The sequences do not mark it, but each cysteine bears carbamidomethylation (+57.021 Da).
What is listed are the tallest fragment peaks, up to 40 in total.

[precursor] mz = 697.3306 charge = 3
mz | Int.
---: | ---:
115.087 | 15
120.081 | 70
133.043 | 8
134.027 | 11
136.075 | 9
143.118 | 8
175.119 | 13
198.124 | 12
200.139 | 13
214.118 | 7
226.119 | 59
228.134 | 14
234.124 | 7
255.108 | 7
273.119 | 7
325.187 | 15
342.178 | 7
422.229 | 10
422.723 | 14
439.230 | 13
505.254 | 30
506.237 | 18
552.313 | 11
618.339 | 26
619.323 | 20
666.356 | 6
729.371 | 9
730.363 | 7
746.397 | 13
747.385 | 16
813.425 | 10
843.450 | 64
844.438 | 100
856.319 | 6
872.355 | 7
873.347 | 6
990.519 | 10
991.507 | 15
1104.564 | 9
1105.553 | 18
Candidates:
1) EGSCPQ[+0.9840]VNINFPQLGLCR (confidence 0.35)
2) EGSCPQVNIN[+0.9840]FPQLGLCR (confidence 0.20)
3) EGSCPQVN[+0.9840]INFPQLGLCR (confidence 0.20)
4) EGSCPQVNINFPQ[+0.9840]LGLCR (confidence 0.10)
From protein: WAP four-disulfide core domain protein 2 (WFDC2, Q14508) | Protein positions: 77-94 | Species: Homo sapiens | Precursor neutral mass: 2088.970 Da
Explained peaks for the leading candidate: Imm-F 120.081, Imm-C(cam) 133.043, y1 175.119, internal-NIN 342.178, y7++ 422.229, y4 505.254, y5 618.339, y6-NH3 729.371, y6 746.397, y7 843.450, b8-NH3 856.319, b8 873.347, y8 990.519, y9 1104.564

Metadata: The sample was obtained from Homo sapiens. Conditions of this sample: material: sputum. The peptides result from digestion with trypsin. Run on Q Exactive HF.